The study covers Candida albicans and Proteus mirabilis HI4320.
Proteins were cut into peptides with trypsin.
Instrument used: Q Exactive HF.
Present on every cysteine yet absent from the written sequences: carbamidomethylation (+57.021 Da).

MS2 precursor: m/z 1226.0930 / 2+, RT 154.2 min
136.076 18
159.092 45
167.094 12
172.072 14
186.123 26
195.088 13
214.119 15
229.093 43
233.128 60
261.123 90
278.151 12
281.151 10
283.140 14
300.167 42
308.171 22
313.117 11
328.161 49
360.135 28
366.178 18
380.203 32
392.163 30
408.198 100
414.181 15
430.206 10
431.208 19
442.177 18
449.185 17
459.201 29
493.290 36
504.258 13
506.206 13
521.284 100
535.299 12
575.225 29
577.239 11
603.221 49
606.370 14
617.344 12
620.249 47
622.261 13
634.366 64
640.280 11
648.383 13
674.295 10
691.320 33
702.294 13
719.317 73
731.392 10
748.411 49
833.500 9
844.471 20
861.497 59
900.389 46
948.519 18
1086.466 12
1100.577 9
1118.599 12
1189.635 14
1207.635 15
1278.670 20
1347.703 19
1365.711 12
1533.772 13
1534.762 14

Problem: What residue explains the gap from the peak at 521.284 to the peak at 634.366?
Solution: Gap of 113.082 observed, consistent with residue mass 113.084 for leucine or isoleucine (L/I).

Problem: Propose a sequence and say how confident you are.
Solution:
  NVGHIINISSTAASWPYMGGNVY: confident, 99%

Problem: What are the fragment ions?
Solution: b4 408.198 | b5 521.284 | int(PY) 261.123 | b6 634.366 | int(PY-CO) 233.128 | b8 861.497 | b7 748.411 | int(GGNV) 328.161 | int(PYMGGN) 620.249 | y8 900.389 | W immonium 159.092 | int(GGN) 229.093 | a5 493.290 | a4 380.203 | int(PYM) 392.163 | int(MGGN) 360.135 | a2 186.123 | int(GHI) 308.171 | b8-NH3 844.471 | b13 1278.670 | b14-H2O 1347.703 | b9 948.519 | Y immonium 136.076 | int(PYMG) 449.185 | b12 1207.635 | b2 214.119 | a6 606.370 | b12-H2O 1189.635 | b15-NH3 1534.762 | int(GN) 172.072 | int(GH) 195.088 | b5-NH3 504.258 | b15-H2O 1533.772 | int(PYMGG) 506.206 | b11-H2O 1118.599 | int(GH-CO) 167.094 | b14 1365.711 | y9 1086.466 | b6-NH3 617.344 | y6 640.280 | y2 281.151 | b7-NH3 731.392 | a8 833.500

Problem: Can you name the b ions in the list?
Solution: b2, b4, b5, b6, b7, b8, b9, b12, b13 and b14.